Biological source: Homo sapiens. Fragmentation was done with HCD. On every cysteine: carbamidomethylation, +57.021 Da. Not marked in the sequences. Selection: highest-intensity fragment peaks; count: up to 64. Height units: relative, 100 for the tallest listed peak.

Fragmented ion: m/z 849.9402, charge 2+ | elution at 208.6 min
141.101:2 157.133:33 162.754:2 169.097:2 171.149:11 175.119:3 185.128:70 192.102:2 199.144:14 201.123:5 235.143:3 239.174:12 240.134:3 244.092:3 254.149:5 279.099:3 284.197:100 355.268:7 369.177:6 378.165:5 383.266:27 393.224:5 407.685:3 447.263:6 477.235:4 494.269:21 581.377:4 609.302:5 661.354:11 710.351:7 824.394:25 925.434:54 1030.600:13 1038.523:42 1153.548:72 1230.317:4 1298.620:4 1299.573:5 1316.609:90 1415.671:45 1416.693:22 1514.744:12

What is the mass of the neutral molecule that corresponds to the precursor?
By the relation M = (m/z − 1.00728) × 2, M is 1697.866 Da.

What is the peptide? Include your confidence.
AIVVYDITNTDTFAR
How sure: 99%

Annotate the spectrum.
* 284.20 = b3
* 1316.61 = y11
* 1153.55 = y10
* 185.13 = b2
* 925.43 = y8
* 1415.67 = y12
* 1038.52 = y9
* 157.13 = a2
* 383.27 = b4
* 824.39 = y7
* 494.27 = y4
* 199.14 = VV internal
* 1514.74 = y13
* 171.15 = VV-CO internal
* 661.35 = b6
* 710.35 = y6
* 355.27 = a4
* 609.30 = y5
* 378.17 = VYD internal
* 393.22 = y3
* 1299.57 = y11-NH3
* 477.24 = VVYD internal
* 175.12 = y1
* 279.10 = YD internal

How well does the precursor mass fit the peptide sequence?
m/z (calc) = 849.9385; error = +2.0 ppm.